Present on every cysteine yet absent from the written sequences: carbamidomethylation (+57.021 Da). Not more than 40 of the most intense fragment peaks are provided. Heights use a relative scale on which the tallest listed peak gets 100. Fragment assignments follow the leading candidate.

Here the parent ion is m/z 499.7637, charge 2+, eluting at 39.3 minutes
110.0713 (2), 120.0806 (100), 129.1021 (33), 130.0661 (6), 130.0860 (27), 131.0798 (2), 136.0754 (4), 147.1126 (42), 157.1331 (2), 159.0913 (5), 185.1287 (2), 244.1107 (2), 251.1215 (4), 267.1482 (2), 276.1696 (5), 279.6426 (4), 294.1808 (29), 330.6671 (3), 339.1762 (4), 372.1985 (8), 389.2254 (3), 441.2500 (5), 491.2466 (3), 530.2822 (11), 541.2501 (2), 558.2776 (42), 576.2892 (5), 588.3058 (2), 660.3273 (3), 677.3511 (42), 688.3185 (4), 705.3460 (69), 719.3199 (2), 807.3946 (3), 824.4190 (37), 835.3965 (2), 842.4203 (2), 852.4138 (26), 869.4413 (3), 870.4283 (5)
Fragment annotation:
y1	147.1126
y2	294.1808
y3	441.2500
y7	842.4203
b4	372.1985
b5	558.2776
b5²⁺	279.6426
b6	705.3460
b7	852.4138
y1-H2O	129.1021
y1-NH3	130.0860
y2-H2O	276.1696
b5-NH3	541.2501
b6-NH3	688.3185
a5	530.2822
a6	677.3511
a7	824.4190
p-NH3²⁺	491.2466
imm F	120.0806
imm W	159.0913
First choice: RSGAWFFK (99%)
Modifications: none
Chemical formula: C49H67N13O10
Calculated monoisotopic mass: 997.5134 Da
Precursor mass error: -0.5 ppm
Cleavages seen: 5 of 7
Measured neutral mass: 997.513 Da

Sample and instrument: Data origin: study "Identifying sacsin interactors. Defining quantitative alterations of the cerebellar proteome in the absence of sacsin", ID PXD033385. Species in the dataset: Homo sapiens and Mus musculus. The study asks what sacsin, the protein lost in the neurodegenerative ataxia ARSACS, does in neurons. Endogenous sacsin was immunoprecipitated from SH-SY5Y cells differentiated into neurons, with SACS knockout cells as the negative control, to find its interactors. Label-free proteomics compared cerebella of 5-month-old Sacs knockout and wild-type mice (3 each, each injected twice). Mouse cerebellum lysed in 8 M urea, in-solution trypsin digestion, label-free nLC-ESI-MS/MS on Orbitrap Exploris 480; sacsin immunoprecipitation eluates from differentiated SH-SY5Y cells analysed on Q Exactive HF. Sample details: strain: C57BL/6; material: cerebellum; genotype: wild type; extract: whole tissue lysate (8 M urea); method: Orbitrap Exploris 480. Enzyme: trypsin. Fragmentation by HCD.